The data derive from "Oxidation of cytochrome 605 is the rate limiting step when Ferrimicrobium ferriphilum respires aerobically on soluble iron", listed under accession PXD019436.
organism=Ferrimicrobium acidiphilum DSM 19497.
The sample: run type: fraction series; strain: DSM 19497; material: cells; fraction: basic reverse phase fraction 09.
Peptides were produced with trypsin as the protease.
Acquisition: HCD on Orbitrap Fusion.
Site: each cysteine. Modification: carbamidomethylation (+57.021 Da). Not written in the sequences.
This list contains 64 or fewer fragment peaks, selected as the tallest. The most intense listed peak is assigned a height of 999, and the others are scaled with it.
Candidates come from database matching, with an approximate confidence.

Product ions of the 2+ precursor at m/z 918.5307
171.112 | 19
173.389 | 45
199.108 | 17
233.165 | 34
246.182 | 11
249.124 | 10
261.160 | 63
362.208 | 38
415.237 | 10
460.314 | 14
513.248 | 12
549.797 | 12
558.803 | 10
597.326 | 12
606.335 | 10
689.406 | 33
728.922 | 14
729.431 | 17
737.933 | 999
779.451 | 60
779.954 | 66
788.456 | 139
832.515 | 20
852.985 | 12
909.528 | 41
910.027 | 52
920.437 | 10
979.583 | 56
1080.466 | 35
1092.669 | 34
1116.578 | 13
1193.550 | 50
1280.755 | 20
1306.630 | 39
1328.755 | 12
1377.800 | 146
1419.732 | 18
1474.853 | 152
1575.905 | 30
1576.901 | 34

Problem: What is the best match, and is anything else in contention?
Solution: IFTPPSTIFSTAITLVK
Probability: 99%
Runners-up: none

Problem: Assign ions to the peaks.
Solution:
171.112,int(TP-CO)
199.108,int(TP)
233.165,a2
246.182,y2
249.124,int(FT)
261.160,b2
362.208,b3
460.314,y4
689.406,y13++
728.922,y14-H2O++
737.933,y14++
779.451,y15-H2O++
779.954,y15-H2O++ 13C
788.456,y15++
832.515,y8
852.985,y16-H2O++
909.528,precursor-H2O++
910.027,precursor-NH3++
979.583,y9
1092.669,y10
1280.755,y12
1377.800,y13
1474.853,y14
1575.905,y15
1576.901,y15 13C

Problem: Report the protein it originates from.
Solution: Putative aliphatic sulfonates transport permease protein SsuC (ssuC, A0A0D8FUH1), residues 56 to 72.

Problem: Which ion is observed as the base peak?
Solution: The peak at m/z 737.933 belongs to y14++, i.e. the last 14 residues (PPSTIFSTAITLVK), charge 2+.

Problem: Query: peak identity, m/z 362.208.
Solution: The identity of the m/z 362.208 peak is b3: the first 3 residues (IFT), charge 1+.

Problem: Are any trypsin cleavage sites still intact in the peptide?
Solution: It has none.